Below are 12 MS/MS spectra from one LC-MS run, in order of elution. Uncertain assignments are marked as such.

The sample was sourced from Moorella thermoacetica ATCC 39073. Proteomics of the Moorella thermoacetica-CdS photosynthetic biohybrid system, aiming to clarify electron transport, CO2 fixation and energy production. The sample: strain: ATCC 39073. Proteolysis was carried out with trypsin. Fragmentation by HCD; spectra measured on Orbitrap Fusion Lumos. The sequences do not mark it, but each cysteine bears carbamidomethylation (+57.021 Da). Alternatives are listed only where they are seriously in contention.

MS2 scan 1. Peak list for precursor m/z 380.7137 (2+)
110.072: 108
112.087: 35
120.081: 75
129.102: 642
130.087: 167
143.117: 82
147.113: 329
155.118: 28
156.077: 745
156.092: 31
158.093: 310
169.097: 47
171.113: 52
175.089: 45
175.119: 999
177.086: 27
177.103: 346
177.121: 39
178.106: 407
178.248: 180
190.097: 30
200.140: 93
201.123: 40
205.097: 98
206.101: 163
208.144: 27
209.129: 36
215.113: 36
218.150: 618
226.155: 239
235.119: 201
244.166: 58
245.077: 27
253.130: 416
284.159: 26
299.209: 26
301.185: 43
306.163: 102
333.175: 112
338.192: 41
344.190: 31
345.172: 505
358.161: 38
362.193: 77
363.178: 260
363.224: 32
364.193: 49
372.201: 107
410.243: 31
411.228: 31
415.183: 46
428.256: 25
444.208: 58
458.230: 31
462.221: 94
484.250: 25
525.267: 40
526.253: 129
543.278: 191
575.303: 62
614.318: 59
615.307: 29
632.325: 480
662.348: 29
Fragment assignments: 147.113 (y1+ +K), 218.150 (y2+ +A), 333.175 (y3+ +D), 462.221 (y4+ +E), 575.303 (y5+ +I), 632.325 (y6+ +G), 299.209 (b3+ +KGI), 428.256 (b4+ +E), 543.278 (b5+ +D), 614.318 (b6+ +A), 129.102 (y1-H2O+), 130.087 (y1-NH3+), 200.140 (y2-H2O+), 201.123 (y2-NH3+), 444.208 (y4-H2O+), 615.307 (y6-NH3+), 169.097 (b2-NH3+), 410.243 (b4-H2O+), 411.228 (b4-NH3+), 525.267 (b5-H2O+), 526.253 (b5-NH3+), 372.201 (prec-NH3++), 358.161 (internal IED), 415.183 (internal GIED)
Hits: {"KGIEDAK": "very high"}

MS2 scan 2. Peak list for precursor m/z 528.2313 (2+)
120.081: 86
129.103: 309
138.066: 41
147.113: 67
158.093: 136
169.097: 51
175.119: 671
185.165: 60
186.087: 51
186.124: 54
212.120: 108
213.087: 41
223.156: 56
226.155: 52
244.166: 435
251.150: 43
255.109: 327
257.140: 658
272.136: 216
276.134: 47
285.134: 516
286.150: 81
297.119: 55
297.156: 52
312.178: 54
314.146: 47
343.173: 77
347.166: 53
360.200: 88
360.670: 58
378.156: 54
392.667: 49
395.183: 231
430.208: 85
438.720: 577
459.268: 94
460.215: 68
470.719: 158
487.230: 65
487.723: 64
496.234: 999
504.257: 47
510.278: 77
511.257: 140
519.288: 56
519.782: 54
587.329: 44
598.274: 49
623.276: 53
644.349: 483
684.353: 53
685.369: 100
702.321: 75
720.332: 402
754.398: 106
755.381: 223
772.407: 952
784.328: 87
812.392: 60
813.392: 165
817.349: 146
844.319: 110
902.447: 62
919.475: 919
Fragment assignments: 175.119 (y1+ +R), 784.328 (y6+), 392.667 (y6++), 470.719 (y7++ +R), 272.136 (b2+ +DR), 158.093 (y1-NH3+), 460.215 (y4-CH4SO+), 623.276 (y5-CH4SO+), 720.332 (y6-CH4SO+), 360.670 (y6-CH4SO++), 438.720 (y7-CH4SO++), 255.109 (b2-NH3+), 702.321 (b6-CH4SO+), 817.349 (b7-CH4SO+), 496.234 (prec-CH4SO++)
Hits: {"DRPYSM[+15.9949]DR": "high"}
Probably mixed in: HFQGQVANR (2+, m/z 528.77): 285.134 (b2+), 360.200 (y3+), 459.268 (y4+), 587.329 (y5+), 598.274 (b5+), 644.349 (y6+), 772.407 (y7+), 919.475 (y8+)

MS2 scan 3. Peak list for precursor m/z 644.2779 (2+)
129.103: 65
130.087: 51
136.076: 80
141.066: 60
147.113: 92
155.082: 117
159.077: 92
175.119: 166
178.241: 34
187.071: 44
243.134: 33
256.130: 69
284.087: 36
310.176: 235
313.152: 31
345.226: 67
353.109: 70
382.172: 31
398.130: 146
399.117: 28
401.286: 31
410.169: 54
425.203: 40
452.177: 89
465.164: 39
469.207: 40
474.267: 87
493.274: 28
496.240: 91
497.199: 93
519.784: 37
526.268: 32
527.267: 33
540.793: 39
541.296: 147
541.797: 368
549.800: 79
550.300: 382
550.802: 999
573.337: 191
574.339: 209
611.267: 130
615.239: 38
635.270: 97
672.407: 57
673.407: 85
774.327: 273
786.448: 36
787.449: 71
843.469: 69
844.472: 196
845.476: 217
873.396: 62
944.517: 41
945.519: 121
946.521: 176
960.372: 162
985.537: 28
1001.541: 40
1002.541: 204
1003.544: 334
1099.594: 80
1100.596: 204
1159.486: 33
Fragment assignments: 147.113 (y1+ +K), 310.176 (y2+ +Y), 425.203 (y3+ +D), 496.240 (y4+ +A), 611.267 (y5+ +D), 774.327 (y6+ +Y), 873.396 (y7+ +V), 1159.486 (y10+ +DGN), 129.103 (y1-H2O+), 130.087 (y1-NH3+), 284.087 (b3-NH3+), 398.130 (b4-NH3+), 497.199 (b5-NH3+), 960.372 (b9-H2O+), 635.270 (prec-H2O++), 465.164 (internal YDAD), 136.076 (Y immonium)
Hits: {"QDGNVYDADYK": "very high"}
Probably mixed in: GEPGTGNVVEAVR (2+, m/z 642.83): 175.119 (y1+), 187.071 (b2+), 345.226 (y3+), 474.267 (y4+), 573.337 (y5+), 672.407 (y6+), 786.448 (y7+), 843.469 (y8+), 944.517 (y9+), 1001.541 (y10+)

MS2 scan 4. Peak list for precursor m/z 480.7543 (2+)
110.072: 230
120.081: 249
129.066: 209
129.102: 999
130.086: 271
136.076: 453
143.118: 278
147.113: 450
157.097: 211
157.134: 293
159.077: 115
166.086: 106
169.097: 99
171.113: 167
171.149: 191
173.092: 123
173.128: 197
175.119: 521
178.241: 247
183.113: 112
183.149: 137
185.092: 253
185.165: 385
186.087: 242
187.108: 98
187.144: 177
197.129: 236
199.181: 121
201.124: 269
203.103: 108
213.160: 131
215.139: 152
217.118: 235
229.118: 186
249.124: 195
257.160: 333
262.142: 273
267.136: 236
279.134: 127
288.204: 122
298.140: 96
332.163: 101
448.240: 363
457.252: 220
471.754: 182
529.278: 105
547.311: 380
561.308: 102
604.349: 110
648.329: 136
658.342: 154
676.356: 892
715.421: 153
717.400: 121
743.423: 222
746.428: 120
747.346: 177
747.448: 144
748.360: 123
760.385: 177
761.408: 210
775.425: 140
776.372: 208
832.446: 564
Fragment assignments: 147.113 (y1+ +K), 262.142 (y2+ +D), 448.240 (y4+ +SV), 547.311 (y5+ +V), 676.356 (y6+ +E), 775.425 (y7+ +V), 832.446 (y8+ +G), 129.066 (b2+ +GA), 186.087 (b3+ +G), 129.102 (y1-H2O+), 130.086 (y1-NH3+), 658.342 (y6-H2O+), 471.754 (prec-H2O++)
Hits: {"GAGVEVSVDK": "very high"}

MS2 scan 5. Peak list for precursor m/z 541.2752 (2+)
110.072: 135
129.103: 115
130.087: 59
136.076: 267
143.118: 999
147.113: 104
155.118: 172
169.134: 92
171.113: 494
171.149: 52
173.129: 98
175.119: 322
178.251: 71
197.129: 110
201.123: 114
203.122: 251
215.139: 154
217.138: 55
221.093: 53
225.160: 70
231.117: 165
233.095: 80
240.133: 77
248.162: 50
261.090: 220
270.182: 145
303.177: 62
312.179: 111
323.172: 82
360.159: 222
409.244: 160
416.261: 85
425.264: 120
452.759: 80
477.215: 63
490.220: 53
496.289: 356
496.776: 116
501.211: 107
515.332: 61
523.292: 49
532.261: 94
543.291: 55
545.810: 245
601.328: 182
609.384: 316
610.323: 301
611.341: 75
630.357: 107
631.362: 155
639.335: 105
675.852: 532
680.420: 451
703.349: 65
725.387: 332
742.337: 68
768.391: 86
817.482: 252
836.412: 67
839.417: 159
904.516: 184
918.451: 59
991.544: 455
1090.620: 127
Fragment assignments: 147.113 (y1+ +K), 248.162 (y2+ +T), 639.335 (y5+ +DYL), 839.417 (y7+ +AE), 129.103 (y1-H2O+), 130.087 (y1-NH3+), 215.139 (a2+), 136.076 (Y immonium)
Hits: {"EIAEDYLTK": "high"}
Probably mixed in: AVVMEVSSHALALHR (3+, m/z 540.63): 171.113 (b2+), 175.119 (y1+), 270.182 (b3+), 312.179 (y2+), 425.264 (y3+), 609.384 (y5+), 680.420 (y6+), 817.482 (y7+), 904.516 (y8+), 991.544 (y9+), 1090.620 (y10+)

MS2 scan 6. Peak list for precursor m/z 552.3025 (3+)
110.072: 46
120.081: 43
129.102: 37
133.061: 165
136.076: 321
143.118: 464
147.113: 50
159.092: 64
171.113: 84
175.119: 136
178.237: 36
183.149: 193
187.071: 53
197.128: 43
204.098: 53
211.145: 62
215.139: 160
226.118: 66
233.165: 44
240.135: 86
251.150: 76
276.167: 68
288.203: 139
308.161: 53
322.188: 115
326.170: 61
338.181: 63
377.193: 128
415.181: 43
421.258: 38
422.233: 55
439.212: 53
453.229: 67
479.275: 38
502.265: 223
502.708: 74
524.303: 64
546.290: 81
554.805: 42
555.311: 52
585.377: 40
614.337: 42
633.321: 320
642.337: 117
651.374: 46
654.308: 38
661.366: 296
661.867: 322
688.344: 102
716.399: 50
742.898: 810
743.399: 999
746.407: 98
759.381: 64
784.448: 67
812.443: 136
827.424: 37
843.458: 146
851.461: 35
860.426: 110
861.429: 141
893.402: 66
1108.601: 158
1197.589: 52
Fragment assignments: 175.119 (y1+ +R), 288.203 (y2+ +I), 546.290 (y4+ +EE), 633.321 (y5+ +S), 746.407 (y6+ +I), 843.458 (y7+ +P), 422.233 (y7++), 1108.601 (y10+ +PPA), 554.805 (y10++), 661.366 (y12++ +GR), 742.898 (y13++ +Y), 171.113 (b2+ +GL), 812.443 (b8+), 555.311 (b11++ +PIS), 308.161 (y5-H2O++), 143.118 (a2+), 784.448 (a8+), 183.149 (internal PI-CO), 211.145 (internal PI), 377.193 (internal YGR), 136.076 (Y immonium), 661.867 (y12++ isotope), 743.399 (y13++ isotope)
Hits: {"GLYGRPPAPISEEIR": "very high"}
Probably mixed in: EITAWPETR (2+, m/z 551.78): 276.167 (y2+), 502.265 (y4+), 688.344 (y5+), 759.381 (y6+), 860.426 (y7+)

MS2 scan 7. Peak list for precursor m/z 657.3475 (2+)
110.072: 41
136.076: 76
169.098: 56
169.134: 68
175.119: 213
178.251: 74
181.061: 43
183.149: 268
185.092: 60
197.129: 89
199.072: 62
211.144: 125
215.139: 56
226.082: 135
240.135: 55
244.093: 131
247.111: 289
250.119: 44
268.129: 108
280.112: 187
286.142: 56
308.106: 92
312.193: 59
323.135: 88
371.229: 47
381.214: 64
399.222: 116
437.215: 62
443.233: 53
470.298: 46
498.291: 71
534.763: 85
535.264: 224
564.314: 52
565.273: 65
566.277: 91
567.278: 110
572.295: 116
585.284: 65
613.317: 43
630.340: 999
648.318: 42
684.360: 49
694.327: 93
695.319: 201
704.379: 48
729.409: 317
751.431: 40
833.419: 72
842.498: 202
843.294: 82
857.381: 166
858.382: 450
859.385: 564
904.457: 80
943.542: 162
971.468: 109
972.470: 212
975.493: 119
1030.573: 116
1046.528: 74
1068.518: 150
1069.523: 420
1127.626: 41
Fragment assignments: 175.119 (y1+ +R), 630.340 (y6+), 729.409 (y7+ +V), 842.498 (y8+ +L), 943.542 (y9+ +T), 1030.573 (y10+ +S), 1127.626 (y11+ +P), 564.314 (y11++), 585.284 (b6+), 684.360 (b7+ +V), 613.317 (y6-NH3+), 567.278 (b6-H2O+), 268.129 (internal PST-H2O), 286.142 (internal PST), 399.222 (internal PSTL), 498.291 (internal PSTLV)
Hits: {"ADPSTLVPGMAVR": "very high"}

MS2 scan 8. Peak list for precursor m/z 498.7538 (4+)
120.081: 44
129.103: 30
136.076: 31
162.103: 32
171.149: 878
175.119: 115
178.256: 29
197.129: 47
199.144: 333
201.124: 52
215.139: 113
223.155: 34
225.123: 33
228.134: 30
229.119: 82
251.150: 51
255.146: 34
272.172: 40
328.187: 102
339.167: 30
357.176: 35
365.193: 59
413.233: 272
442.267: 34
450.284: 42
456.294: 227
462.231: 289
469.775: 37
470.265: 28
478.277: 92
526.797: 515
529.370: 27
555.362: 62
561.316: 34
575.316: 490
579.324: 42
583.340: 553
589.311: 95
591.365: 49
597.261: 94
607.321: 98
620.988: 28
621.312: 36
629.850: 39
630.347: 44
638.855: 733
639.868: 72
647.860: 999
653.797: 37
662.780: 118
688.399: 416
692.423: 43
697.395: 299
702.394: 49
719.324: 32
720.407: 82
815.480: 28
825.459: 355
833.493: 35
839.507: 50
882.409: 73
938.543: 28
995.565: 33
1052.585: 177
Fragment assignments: 175.119 (y1+ +R), 272.172 (y2+ +P), 456.294 (y4+ +AL), 555.362 (y5+ +V), 839.507 (y8+ +GNL), 620.988 (y17+++), 662.780 (b12++), 719.324 (b13++ +L), 255.146 (y2-NH3+), 120.081 (F immonium), 136.076 (Y immonium)
Hits: {"MPGGPHEYHFGNLVALPR": "high"}
Probably mixed in: VVELGGLHIIGTER (3+, m/z 498.29): 199.144 (b2+), 328.187 (b3+), 462.231 (y4+), 575.316 (y5+), 688.399 (y6+), 825.459 (y7+), 938.543 (y8+), 995.565 (y9+), 1052.585 (y10+)

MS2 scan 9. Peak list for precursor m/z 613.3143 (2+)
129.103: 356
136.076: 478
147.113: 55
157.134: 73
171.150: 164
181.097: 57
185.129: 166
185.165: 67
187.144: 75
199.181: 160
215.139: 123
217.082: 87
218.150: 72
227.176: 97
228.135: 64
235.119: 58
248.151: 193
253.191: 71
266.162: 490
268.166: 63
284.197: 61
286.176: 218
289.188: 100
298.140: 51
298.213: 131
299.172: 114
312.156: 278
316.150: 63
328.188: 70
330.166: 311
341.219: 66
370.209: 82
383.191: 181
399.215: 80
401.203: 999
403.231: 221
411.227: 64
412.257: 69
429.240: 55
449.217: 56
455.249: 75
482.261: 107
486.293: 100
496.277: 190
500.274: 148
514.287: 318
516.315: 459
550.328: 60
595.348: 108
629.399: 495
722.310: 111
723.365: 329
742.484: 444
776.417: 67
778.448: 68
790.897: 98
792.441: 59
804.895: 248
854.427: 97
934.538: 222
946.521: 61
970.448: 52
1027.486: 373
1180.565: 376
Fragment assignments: 970.448 (y8+), 1027.486 (y9+ +G), 171.150 (a2+)
Hits: {"VVGGTFDEVFR": "low"}
Probably mixed in: HKPIFTPHVDTGDYVIIINAAK (4+, m/z 613.09): 147.113 (y1+), 218.150 (y2+), 266.162 (b2+), 289.188 (y3+), 403.231 (y4+), 516.315 (y5+), 629.399 (y6+), 742.484 (y7+)

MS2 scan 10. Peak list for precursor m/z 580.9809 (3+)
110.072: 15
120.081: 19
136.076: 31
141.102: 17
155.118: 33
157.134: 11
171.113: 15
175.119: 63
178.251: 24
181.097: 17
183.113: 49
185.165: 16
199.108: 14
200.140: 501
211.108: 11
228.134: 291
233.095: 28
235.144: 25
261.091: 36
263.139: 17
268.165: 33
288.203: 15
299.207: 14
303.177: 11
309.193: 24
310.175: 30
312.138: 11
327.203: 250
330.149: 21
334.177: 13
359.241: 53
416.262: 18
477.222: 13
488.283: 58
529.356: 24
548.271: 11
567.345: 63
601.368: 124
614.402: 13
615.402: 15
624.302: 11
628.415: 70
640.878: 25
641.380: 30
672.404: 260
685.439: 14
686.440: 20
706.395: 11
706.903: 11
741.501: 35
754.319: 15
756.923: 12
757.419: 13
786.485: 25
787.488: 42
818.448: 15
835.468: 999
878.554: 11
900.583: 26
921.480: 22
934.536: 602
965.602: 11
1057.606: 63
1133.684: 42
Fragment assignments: 175.119 (y1+ +R), 303.177 (y3+ +AG), 416.262 (y4+ +L), 628.415 (y6+ +VL), 741.501 (y7+ +I), 878.554 (y8+ +H), 965.602 (y9+ +S), 1133.684 (y11+ +PA), 567.345 (y11++), 640.878 (y12++ +F), 706.395 (y13++ +M), 756.923 (y14++ +T), 330.149 (b3+ +MPT), 312.138 (b3-H2O+), 110.072 (H immonium), 120.081 (F immonium), 641.380 (y12++ isotope), 757.419 (y14++ isotope)
Hits: {"MPTMFPASHIVLLAGR": "high"}
Probably mixed in: NLVYALEAIR (2+, m/z 581.34): 228.134 (b2+), 288.203 (y2+), 327.203 (b3+), 359.241 (y3+), 488.283 (y4+), 601.368 (y5+), 672.404 (y6+), 835.468 (y7+), 934.536 (y8+)

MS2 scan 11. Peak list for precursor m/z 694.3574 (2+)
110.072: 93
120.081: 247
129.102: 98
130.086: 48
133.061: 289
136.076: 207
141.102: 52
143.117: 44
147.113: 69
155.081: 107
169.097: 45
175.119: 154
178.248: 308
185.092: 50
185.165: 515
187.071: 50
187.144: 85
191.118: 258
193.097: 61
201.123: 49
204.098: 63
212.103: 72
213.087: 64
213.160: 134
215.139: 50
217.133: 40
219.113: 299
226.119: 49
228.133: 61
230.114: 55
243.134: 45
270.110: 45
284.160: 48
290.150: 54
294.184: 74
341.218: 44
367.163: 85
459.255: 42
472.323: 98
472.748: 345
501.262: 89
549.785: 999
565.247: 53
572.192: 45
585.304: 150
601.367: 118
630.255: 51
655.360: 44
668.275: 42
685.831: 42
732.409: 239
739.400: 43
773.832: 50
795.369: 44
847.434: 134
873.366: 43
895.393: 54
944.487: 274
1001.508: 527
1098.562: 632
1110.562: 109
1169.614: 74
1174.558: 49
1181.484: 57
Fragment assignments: 175.119 (y1+ +R), 472.323 (y4+ +ALL), 601.367 (y5+ +E), 732.409 (y6+ +M), 847.434 (y7+ +D), 944.487 (y8+ +P), 472.748 (y8++), 1001.508 (y9+ +G), 501.262 (y9++), 1098.562 (y10+ +P), 549.785 (y10++), 585.304 (y11++ +A), 219.113 (b2+ +AF), 290.150 (b3+ +A), 191.118 (a2+), 141.102 (internal AP-CO), 155.081 (internal PG), 169.097 (internal AP), 185.092 (internal PD-CO), 213.087 (internal PD), 226.119 (internal APG), 270.110 (internal GPD), 367.163 (internal PGPD), 120.081 (F immonium)
Hits: {"AFAPGPDMEALLR": "very high"}

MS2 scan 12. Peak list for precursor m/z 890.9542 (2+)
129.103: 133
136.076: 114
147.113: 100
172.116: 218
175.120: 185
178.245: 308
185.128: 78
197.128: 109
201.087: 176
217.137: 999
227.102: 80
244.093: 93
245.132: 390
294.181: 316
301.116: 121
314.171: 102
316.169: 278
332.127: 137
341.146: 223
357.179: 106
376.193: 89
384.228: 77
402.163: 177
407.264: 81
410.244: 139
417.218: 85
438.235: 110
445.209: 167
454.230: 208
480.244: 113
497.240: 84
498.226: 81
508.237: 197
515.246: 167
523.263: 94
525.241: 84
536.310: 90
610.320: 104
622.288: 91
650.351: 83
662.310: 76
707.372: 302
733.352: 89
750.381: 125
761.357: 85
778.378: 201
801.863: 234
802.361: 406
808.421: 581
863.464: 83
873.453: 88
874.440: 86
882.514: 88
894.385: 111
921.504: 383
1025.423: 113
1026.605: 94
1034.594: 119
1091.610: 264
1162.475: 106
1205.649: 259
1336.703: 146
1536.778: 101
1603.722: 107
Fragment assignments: 147.113 (y1+ +K), 294.181 (y2+ +F), 407.264 (y3+ +I), 536.310 (y4+ +E), 650.351 (y5+ +N), 707.372 (y6+ +G), 808.421 (y7+ +T), 921.504 (y8+ +I), 1034.594 (y9+ +L), 1091.610 (y10+ +G), 1205.649 (y11+ +N), 1336.703 (y12+ +M), 1536.778 (y14+ +AE), 245.132 (b2+ +MI), 316.169 (b3+ +A), 445.209 (b4+ +E), 129.103 (y1-H2O+), 217.137 (a2+), 417.218 (a4+), 185.128 (internal IA), 201.087 (internal AE), 244.093 (internal NE), 301.116 (internal GNE), 314.171 (internal IAE), 332.127 (internal AEM), 357.179 (internal NEI), 402.163 (internal TGNE)
Hits: {"MIAEMNGLITGNEIFK": "very high"}